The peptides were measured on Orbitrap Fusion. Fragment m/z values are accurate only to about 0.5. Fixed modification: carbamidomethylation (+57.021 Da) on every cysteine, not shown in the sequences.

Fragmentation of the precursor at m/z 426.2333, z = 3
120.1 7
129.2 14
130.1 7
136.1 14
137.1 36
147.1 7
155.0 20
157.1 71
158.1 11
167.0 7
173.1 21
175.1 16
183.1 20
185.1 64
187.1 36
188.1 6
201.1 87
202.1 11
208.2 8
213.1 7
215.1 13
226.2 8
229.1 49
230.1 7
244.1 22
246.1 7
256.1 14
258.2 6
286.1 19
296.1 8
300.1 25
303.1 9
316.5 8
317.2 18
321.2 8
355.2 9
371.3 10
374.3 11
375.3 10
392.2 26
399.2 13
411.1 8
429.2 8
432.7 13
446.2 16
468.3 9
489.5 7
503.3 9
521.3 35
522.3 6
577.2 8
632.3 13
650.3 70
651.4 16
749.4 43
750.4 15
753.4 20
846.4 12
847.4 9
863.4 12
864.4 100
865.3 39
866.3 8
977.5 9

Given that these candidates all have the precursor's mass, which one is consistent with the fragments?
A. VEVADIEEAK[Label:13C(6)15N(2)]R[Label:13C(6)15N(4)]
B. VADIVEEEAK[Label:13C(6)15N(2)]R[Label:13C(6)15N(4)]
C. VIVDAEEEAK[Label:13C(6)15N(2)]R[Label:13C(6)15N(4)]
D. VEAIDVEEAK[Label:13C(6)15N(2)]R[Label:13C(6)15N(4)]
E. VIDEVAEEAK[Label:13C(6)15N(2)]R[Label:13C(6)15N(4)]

Option D.

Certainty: 0.99
Assigned peaks: 185.1: y1, 321.2: y2, 392.2: y3, 521.3: y4, 650.3: y5, 749.4: y6, 864.4: y7, 432.7: y7^2+, 977.5: y8, 489.5: y8^2+, 229.1: b2, 300.1: b3, 167.0: y1-H2O, 303.1: y2-H2O, 374.3: y3-H2O, 503.3: y4-H2O, 632.3: y5-H2O, 846.4: y7-H2O, 201.1: a2, 522.3: y4 M+1, 651.4: y5 M+1, 750.4: y6 M+1, 865.3: y7 M+1